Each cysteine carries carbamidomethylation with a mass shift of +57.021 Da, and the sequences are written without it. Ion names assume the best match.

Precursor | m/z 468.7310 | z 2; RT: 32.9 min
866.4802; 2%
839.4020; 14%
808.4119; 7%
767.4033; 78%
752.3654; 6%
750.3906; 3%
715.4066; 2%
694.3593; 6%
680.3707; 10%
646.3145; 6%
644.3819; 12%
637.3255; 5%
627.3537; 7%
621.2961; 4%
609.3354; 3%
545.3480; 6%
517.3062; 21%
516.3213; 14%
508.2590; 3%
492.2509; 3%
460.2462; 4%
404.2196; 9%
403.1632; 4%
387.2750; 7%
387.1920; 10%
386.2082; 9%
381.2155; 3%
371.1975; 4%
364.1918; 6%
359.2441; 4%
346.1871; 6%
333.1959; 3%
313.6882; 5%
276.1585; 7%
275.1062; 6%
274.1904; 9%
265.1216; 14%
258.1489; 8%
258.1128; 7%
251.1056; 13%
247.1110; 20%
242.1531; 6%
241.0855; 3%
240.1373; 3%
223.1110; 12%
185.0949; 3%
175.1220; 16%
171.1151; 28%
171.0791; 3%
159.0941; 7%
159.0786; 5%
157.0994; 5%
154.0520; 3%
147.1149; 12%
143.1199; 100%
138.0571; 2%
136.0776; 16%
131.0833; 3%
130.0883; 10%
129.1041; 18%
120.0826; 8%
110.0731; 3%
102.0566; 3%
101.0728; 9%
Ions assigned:
175.1220 → y1 +R
359.2441 → y3 +AL
752.3654 → y6 +DYD
839.4020 → y7 +S
185.0949 → b2 +PS
157.0994 → a2
136.0776 → Imm-Y
Sequence: PSDYDALR
Probability: 0.70

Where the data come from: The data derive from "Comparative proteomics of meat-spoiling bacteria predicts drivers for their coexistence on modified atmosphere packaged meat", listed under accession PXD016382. Recorded for this sample: material: bacterial cells; medium: meat simulation medium; time: exponential growth phase. The protein sample was treated with trypsin for digestion. Mass spectrometer: Q Exactive HF-X. Fragmentation method: HCD.